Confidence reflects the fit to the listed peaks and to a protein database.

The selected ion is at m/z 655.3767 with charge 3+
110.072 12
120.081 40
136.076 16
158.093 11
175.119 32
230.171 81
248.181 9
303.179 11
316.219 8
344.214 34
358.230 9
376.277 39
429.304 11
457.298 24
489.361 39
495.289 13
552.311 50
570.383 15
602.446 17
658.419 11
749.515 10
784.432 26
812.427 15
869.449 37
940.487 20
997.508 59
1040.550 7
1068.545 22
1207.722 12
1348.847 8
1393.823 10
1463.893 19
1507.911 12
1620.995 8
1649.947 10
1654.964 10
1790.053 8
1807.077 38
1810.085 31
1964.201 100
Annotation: 110.072 is immonium H, 120.081 is immonium F, 136.076 is immonium Y, 230.171 is intact tag, 358.230 is b1, 376.277 is y1, 489.361 is y2, 495.289 is b2, 552.311 is b3, 602.446 is y3, 749.515 is y4, 784.432 is a5, 812.427 is b5, 869.449 is b6, 940.487 is b7, 997.508 is b8, 1040.550 is a9, 1068.545 is b9
Potential peptides:
* [+229.1629]-QHGPYGAGAFFILK[+229.1629] - high
Modifications: a TMT 6/10/11-plex tag on the N-terminus and a TMT 6/10/11-plex tag on K14; Elemental formula: C89[13C]8H144N20[15N]2O21; Share of listed intensity explained: 54%; Cleavages seen: 12 of 13; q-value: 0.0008; From protein: Distal membrane-arm assembly complex protein 2 (DMAC2, Q9NW81); Protein positions: 80-93; Taxon: Homo sapiens

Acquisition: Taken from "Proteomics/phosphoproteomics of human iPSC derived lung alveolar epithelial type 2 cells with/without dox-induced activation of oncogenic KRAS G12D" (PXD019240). Organism: Homo sapiens. Recorded for this sample: strain: iPSC line with NKX2-1 GFP and SFTPC tdTomato reporters; material: iPSC-derived alveolar epithelial type 2 cells; genotype: doxycycline-inducible KRAS G12D in AAVS1; extract: whole proteome; tmt mix: doxycycline vs vehicle. enzyme=trypsin. Instrument of acquisition: Q Exactive HF-X. The software merged each recognised isotope cluster into one peak at charge 1.